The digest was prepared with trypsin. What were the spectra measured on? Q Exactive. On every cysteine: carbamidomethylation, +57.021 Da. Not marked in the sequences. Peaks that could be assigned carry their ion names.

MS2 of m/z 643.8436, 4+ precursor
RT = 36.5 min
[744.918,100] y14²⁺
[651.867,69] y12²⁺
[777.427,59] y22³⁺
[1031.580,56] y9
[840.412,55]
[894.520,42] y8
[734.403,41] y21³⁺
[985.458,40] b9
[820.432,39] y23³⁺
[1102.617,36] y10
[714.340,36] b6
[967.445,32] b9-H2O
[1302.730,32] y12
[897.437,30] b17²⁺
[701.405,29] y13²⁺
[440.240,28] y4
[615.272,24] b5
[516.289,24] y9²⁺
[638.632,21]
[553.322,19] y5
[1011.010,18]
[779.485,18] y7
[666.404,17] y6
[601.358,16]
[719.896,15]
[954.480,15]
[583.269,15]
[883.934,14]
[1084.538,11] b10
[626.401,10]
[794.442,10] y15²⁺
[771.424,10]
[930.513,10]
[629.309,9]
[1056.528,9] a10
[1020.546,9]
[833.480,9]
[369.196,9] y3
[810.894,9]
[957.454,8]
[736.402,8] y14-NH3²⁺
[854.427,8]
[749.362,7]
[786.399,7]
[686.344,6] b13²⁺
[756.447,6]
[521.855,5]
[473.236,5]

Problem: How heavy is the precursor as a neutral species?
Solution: 2571.345 Da, calculated as (m/z − 1.00728) × 4.

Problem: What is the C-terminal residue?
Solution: The residue is arginine (R).

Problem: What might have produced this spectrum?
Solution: (ac)-AEESRVPSSVSVTVAHDLLLAGHR [99%]

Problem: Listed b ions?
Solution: b5, b6, b9, b10, b13 and b17.

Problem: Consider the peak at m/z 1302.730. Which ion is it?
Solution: The m/z 1302.730 peak is y12, meaning the last 12 residues (TVAHDLLLAGHR), charge 1+.

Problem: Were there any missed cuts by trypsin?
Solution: Yes, 1: after R5.

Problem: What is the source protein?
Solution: Thiosulfate sulfurtransferase 16, chloroplastic (STR16, Q39129), residues 2 to 25 (not unique: other genes encoding it, 1).